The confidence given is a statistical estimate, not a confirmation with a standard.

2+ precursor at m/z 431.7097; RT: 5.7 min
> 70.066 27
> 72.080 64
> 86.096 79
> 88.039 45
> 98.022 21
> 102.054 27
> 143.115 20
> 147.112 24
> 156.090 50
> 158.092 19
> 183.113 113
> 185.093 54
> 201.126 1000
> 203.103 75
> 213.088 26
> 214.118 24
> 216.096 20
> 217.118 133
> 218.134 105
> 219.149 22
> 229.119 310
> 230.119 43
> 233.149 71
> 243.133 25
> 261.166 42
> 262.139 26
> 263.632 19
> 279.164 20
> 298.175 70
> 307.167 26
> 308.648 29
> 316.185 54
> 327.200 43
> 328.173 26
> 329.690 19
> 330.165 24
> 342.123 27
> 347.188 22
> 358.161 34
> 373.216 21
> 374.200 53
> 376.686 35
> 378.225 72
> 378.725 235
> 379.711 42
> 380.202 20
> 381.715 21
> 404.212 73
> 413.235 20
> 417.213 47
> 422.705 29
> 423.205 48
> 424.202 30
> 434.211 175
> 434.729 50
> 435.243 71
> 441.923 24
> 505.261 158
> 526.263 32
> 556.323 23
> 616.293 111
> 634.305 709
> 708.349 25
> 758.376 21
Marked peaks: 86.096 Imm-L/I | 88.039 a1 | 102.054 Imm-E | 147.112 y1 | 201.126 a2 | 229.119 b2 | 243.133 int(IE) | 308.648 y6-H2O 2+ | 330.165 a3 | 347.188 y3 | 358.161 b3 | 374.200 y7 2+ | 404.212 y4 | 422.705 parent-H2O 2+ | 423.205 parent-NH3 2+ | 505.261 y5 | 616.293 y6-H2O | 634.305 y6
Assignment: DIETGEAK - almost certain, 99%
Modifications: none | Error: -3.6 ppm | Matched intensity: 56% | Cleavages seen: 6 of 7 | Protein match: Methanol dehydrogenase, large subunit (mxaF, G4SV13) | Order not shown by the fragments: E6-A7

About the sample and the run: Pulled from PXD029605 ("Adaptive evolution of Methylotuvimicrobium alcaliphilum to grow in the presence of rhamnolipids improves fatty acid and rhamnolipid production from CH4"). Organism: Methylotuvimicrobium alcaliphilum 20Z. Batch cultures in 10 ml Pi medium (3% NaCl) under methane:air at 30°C; cells harvested at 24 and 48 h, stored at −80°C; whole-proteome digestion and LC-MS/MS per published protocol; label-free NSAF quantification. Sample details: material: cells; medium: Pi medium with methane. The protease used was trypsin. The spectra were recorded on 6550 iFunnel Q-TOF LC/MS.